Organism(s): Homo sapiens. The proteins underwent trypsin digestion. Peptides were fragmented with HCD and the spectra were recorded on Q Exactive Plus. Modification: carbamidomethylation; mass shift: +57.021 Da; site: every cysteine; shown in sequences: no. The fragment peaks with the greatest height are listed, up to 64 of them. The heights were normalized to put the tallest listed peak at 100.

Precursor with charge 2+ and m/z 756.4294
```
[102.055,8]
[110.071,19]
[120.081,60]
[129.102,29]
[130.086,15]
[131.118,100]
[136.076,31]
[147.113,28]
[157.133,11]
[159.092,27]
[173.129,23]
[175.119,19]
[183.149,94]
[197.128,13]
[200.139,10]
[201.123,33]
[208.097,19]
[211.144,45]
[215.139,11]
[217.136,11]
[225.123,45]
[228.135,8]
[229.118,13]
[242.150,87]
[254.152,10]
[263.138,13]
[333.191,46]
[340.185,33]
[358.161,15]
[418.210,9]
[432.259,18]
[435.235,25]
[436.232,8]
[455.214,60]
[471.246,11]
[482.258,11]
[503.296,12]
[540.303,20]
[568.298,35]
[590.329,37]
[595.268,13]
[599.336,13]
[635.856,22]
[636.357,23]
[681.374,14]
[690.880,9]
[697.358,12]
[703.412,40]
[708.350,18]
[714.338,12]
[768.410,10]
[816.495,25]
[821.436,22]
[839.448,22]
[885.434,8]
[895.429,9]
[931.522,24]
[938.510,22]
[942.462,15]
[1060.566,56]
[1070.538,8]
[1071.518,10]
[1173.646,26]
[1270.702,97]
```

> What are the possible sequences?
IQPLEDIISAVWK
Certainty: 0.99
Also possible: none in contention

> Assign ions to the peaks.
147.113 y1, 333.191 y2, 432.259 y3, 503.296 y4, 590.329 y5, 703.412 y6, 816.495 y7, 931.522 y8, 1060.566 y9, 1173.646 y10, 1270.702 y11, 635.856 y11++, 242.150 b2, 129.102 y1-H2O, 130.086 y1-NH3, 690.880 y12-H2O++, 225.123 b2-NH3, 340.185 internal PLE, 358.161 internal LED, 455.214 internal PLED, 471.246 internal LEDI, 568.298 internal PLEDI, 102.055 imm E, 159.092 imm W, 636.357 y11++ M+1

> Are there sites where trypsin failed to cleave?
No.

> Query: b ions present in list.
b2.

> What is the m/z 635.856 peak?
Identity of m/z 635.856: y11++ - the last 11 residues (PLEDIISAVWK), charge 2+.